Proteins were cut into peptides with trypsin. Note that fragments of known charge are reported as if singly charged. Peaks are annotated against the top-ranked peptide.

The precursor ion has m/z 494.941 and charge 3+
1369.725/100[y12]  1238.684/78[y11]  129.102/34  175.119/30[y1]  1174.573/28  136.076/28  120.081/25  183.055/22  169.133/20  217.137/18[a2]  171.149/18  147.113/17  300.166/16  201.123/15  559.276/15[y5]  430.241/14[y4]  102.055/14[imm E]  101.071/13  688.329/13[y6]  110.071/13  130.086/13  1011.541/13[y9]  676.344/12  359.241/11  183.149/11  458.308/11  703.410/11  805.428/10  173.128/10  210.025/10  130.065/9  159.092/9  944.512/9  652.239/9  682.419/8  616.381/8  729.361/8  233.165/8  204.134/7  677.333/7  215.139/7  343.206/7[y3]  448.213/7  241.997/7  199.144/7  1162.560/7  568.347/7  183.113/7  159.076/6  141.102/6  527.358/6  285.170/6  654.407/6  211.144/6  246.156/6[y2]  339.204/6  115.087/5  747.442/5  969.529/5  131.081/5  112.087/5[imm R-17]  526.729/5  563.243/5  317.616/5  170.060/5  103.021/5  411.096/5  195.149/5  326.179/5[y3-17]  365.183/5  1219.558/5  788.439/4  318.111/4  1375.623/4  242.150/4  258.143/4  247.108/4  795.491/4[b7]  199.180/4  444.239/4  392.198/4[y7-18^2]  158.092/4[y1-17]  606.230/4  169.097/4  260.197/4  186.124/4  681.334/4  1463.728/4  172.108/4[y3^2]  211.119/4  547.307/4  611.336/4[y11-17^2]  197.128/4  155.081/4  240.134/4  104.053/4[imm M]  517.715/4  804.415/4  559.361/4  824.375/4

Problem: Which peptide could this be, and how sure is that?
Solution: IMARPLLEESPAR (confidence 99%)

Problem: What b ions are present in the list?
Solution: b7.